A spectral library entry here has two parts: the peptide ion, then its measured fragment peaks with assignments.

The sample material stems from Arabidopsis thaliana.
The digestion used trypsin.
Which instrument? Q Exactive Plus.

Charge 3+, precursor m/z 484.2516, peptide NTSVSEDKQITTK
102.055 : 15 = Imm-E | 110.072 : 9
126.055 : 4 | 129.066 : 10
129.103 : 100 = y_1-H2O | 130.087 : 16 = y_1-NH3
143.082 : 28 | 147.113 : 35 = y_1
153.066 : 4 | 159.113 : 40 = internal SV-CO
169.098 : 5 = internal SV-H2O | 171.077 : 27 = internal TS-H2O
175.120 : 8 | 185.092 : 5
186.124 : 15 | 187.108 : 15 = internal SV
188.103 : 35 = a_2 | 189.087 : 8 = internal TS
199.072 : 10 = b_2-NH3 | 216.098 : 18 = b_2
217.082 : 6 = internal SE | 225.051 : 13
226.119 : 6 | 230.150 : 6 = y_2-H2O
235.120 : 7 | 244.129 : 5 = internal DK
244.166 : 5 | 248.161 : 20 = y_2
280.130 : 7 | 284.172 : 5
286.105 : 5 = b_3-NH3 | 298.141 : 11
342.680 : 5 | 347.176 : 10
349.209 : 26 = y_3 | 359.726 : 6 = y_6++
361.220 : 6 | 382.198 : 8
391.206 : 21 | 411.730 : 5
417.243 : 12 = y_7++ | 420.739 : 9
432.257 : 6 | 435.240 : 7
462.290 : 13 = y_4 | 473.258 : 4
516.770 : 6 = y_9-NH3++ | 519.291 : 8
525.278 : 47 = y_9++ | 547.291 : 8
573.329 : 6 = y_5-NH3 | 574.813 : 26 = y_10++
590.352 : 14 = y_5 | 606.319 : 7
618.329 : 32 = y_11++ | 668.850 : 6 = y_12++
673.842 : 8 | 718.448 : 8 = y_6
772.319 : 7 | 781.404 : 19
833.479 : 15 = y_7 | 834.467 : 5
962.511 : 6 = y_8 | 1049.549 : 30 = y_9
Conf.: 0.99

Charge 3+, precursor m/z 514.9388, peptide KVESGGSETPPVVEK
123.044 : 80 | 129.102 : 57 = y_1-H2O
130.049 : 5 | 130.086 : 15 = y_1-NH3
136.075 : 6 | 141.102 : 9
143.118 : 6 | 147.112 : 25 = y_1
148.096 : 6 | 169.097 : 15
171.112 : 8 | 173.092 : 9
175.119 : 6 | 197.128 : 7
199.071 : 12 | 199.180 : 24
201.124 : 5 | 217.081 : 6
221.128 : 15 | 227.175 : 8
234.144 : 17 | 240.133 : 8
249.185 : 9 | 276.154 : 6 = y_2
283.141 : 5 | 294.180 : 6 = internal PPV
310.175 : 8 | 334.702 : 41 = y_6++
357.212 : 7 = b_3 | 375.224 : 12 = y_3
376.222 : 5 = y_7-H2O++ | 378.678 : 7 = b_8-H2O++
393.248 : 10 = internal PPVV | 402.198 : 60
464.232 : 7 | 466.248 : 7
493.230 : 6 | 522.290 : 7 = internal PPVVE
540.302 : 9 | 557.333 : 7
558.285 : 12 = b_6 | 564.261 : 9
570.249 : 13 | 571.344 : 45 = y_5
622.324 : 5 | 627.311 : 15 = b_7-H2O
635.297 : 22 | 645.319 : 18 = b_7
650.387 : 5 = y_6-H2O | 652.292 : 5
668.396 : 100 = y_6 | 670.388 : 6
706.336 : 18 | 744.356 : 6
746.362 : 8 = a_8 | 747.430 : 6
756.349 : 8 = b_8-H2O | 769.445 : 18 = y_7
774.362 : 33 = b_8 | 780.380 : 8
803.388 : 39 | 853.396 : 5
857.403 : 7 = b_9-H2O | 875.410 : 11 = b_9
Conf.: 0.99